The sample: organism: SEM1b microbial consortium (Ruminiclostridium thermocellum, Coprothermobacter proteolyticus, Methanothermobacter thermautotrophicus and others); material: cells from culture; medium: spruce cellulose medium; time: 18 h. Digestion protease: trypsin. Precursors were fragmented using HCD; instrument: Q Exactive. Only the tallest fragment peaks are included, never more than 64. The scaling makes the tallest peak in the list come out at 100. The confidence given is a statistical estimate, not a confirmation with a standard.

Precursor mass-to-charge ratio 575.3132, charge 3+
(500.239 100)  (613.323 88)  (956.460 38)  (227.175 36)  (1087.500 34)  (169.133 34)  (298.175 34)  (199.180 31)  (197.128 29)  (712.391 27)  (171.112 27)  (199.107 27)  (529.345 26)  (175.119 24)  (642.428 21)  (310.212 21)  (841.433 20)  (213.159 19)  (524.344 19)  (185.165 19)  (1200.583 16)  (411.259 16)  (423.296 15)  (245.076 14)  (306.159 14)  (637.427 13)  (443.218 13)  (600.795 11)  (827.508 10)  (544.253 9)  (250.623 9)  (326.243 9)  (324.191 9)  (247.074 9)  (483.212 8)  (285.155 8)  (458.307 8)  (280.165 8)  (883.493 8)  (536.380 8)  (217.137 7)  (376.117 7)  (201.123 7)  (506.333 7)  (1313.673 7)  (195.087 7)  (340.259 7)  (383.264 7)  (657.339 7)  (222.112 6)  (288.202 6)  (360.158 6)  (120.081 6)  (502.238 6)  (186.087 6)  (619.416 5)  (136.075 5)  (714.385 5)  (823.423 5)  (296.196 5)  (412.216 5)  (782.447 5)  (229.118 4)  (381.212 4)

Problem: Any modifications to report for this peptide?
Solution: Nope.

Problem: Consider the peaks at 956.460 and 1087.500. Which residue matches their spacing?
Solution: Gap of 131.040 observed, consistent with residue mass 131.040 for methionine (M).

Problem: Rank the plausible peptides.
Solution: TPVILLMDEVIGHMR
Estimated probability: 99%

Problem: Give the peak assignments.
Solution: 169.133 int. PV-28; 171.112 a2; 175.119 y1; 185.165 int. VI-28; 195.087 int. GH; 197.128 int. PV; 199.107 b2; 199.180 int. IL-28; 201.123 int. EV-28; 213.159 int. VI; 222.112 y3^2; 227.175 int. IL; 229.118 int. EV; 245.076 int. DE; 247.074 int. MD; 250.623 y4^2; 280.165 b3-18; 298.175 b3; 306.159 y2; 310.212 int. PVI; 326.243 int. VIL; 340.259 int. ILL; 360.158 int. LMD; 376.117 int. MDE; 383.264 a4; 411.259 b4; 412.216 y7-18^2; 423.296 int. PVIL; 443.218 y3; 483.212 y4-17; 500.239 y4; 506.333 b5-18; 524.344 b5; 536.380 int. PVILL; 544.253 y9^2; 600.795 y10^2; 613.323 y5; 619.416 b6-18; 637.427 b6; 657.339 y11^2; 712.391 y6; 823.423 y7-18; 841.433 y7; 883.493 b8; 956.460 y8; 1087.500 y9; 1200.583 y10; 1313.673 y11

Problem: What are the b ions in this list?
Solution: b2, b3, b4, b5, b6 and b8.

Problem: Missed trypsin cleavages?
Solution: Missed cleavages: none.